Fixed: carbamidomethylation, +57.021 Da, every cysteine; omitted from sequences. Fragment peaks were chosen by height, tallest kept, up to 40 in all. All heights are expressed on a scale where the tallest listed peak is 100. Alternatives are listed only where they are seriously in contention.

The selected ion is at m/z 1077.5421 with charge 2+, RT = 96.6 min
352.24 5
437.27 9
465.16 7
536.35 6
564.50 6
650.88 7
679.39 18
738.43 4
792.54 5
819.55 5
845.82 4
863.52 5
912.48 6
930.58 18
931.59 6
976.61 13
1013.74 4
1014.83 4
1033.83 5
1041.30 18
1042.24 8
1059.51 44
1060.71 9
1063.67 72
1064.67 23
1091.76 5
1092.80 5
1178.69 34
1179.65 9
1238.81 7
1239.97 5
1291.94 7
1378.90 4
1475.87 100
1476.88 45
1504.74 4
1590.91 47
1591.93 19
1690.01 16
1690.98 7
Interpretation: FFGIVDPSLDPSSAASQFLR
Estimated probability: 0.99
PTMs: none
Matched intensity: 75%
From protein: Lipoprotein (MXAN_7039, Q1CWS1)
Taxon: Myxococcus xanthus
Precursor neutral mass: 2153.070 Da
Fragment ions:
- y7, 792.54
- y10, 1063.67
- y11, 1178.69
- y12, 1291.94
- y13, 1378.90
- y14, 1475.87
- y14++, 738.43
- y15, 1590.91
- y16, 1690.01
- y18++, 930.58
- b3, 352.24
- b4, 465.16
- b5, 564.50
- b6, 679.39
- b8, 863.52
- b9, 976.61
- b10, 1091.76
- b15, 1504.74
- a4, 437.27
- a5, 536.35
- y10 M+1, 1064.67
- y11 M+1, 1179.65
- y14 M+1, 1476.88
- y16 M+1, 1690.98

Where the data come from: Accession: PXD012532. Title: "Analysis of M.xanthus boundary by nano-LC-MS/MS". In terms of species, the sample is from Myxococcus xanthus DK 1622. Recorded for this sample: strain: DK1622; material: colony cells from interaction zone; medium: CTT agar (1.5%); pairing: wild type with wild type (non-boundary); genotype: wild type. Proteins were digested with trypsin. The peptide ions were fragmented by CID; the mass spectrometer was LTQ Orbitrap Velos. Expect fragment mass errors of up to 0.5 m/z.